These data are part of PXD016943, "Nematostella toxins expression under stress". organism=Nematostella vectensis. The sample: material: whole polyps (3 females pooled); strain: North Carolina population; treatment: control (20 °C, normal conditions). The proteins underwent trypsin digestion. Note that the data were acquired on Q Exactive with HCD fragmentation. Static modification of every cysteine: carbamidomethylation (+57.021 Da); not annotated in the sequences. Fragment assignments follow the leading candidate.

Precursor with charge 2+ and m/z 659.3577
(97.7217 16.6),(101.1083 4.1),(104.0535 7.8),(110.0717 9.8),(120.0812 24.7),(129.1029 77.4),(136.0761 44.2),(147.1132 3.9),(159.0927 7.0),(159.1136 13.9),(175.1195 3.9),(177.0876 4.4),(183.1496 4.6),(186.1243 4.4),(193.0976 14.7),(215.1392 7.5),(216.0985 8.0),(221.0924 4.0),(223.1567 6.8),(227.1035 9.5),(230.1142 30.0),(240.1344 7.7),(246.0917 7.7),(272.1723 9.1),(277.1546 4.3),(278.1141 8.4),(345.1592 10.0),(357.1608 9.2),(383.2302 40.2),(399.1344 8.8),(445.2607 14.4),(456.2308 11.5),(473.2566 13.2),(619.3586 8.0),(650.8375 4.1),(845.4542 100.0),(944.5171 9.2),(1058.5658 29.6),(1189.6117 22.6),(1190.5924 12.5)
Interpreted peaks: 175.1195 y_1 +R | 272.1723 y_2 +P | 619.3586 y_5 +SFL | 845.4542 y_7 +PE | 944.5171 y_8 +V | 1058.5658 y_9 +N | 1189.6117 y_10 +M | 473.2566 b_4 | 357.1608 b_3-NH3 | 456.2308 b_4-NH3 | 101.1083 a_1 | 445.2607 a_4 | 650.8375 parent-NH3^2 | 227.1035 internal-PE | 246.0917 internal-MN | 345.1592 internal-MNV | 104.0535 imm(M) | 120.0812 imm(F)
Proposed peptides:
* KMNVPESFLPR (99%)
Molecular formula: C59H96N16O16S; Theoretical neutral mass: 1316.6911 Da; Error: +7.4 ppm; Intensity explained: 47%; Bond coverage: 7 of 10; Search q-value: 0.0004; Protein's organism: Nematostella vectensis